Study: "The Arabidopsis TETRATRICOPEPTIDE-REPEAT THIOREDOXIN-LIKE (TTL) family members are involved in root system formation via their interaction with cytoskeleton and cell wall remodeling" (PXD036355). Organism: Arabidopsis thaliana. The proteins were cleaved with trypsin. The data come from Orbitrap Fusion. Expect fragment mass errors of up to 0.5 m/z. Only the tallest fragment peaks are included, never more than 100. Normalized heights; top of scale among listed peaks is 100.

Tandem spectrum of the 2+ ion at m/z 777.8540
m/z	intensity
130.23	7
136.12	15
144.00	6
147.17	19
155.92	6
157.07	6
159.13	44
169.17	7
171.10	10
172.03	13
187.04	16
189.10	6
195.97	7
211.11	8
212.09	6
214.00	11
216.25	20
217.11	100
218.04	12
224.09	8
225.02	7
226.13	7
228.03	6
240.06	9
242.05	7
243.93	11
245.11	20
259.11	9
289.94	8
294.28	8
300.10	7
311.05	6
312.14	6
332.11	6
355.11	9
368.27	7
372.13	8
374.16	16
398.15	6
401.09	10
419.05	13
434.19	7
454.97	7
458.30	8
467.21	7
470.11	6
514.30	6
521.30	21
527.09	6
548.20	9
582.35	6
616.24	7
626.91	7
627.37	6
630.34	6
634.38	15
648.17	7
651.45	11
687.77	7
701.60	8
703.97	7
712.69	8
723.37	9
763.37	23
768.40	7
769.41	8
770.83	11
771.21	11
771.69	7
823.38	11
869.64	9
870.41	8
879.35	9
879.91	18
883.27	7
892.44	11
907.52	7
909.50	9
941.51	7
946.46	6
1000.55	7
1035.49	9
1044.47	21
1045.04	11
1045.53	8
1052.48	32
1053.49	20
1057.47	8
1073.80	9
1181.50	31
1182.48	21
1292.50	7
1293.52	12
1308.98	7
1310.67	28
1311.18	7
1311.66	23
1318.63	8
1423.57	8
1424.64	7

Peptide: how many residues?
Peptide length = 13 residues.

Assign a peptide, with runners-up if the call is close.
- MLEEC[+57.0215]EELSSSLK, probability 0.99

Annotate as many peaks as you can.
147.17 y_1; 217.11 a_2; 245.11 b_2; 374.16 b_3; 434.19 y_4; 521.30 y_5; 634.38 y_6; 763.37 y_7; 892.44 y_8; 1035.49 y_9-NH3; 1052.48 y_9; 1053.49 y_9 isotope; 1181.50 y_10; 1182.48 y_10 isotope; 1292.50 y_11-H2O; 1293.52 y_11-NH3; 1310.67 y_11; 1423.57 y_12; 1424.64 y_12 isotope

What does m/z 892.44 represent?
At m/z 892.44: y_8, corresponding to the last 8 residues (EELSSSLK), charge 1+.

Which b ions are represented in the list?
b2 and b3.

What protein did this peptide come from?
Pre-mRNA-processing protein 40A (PRP40A, B6EUA9), residues 481 to 493 (shared; other genes: 2).

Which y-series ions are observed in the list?
y1, y4, y5, y6, y7, y8, y9, y10, y11 and y12.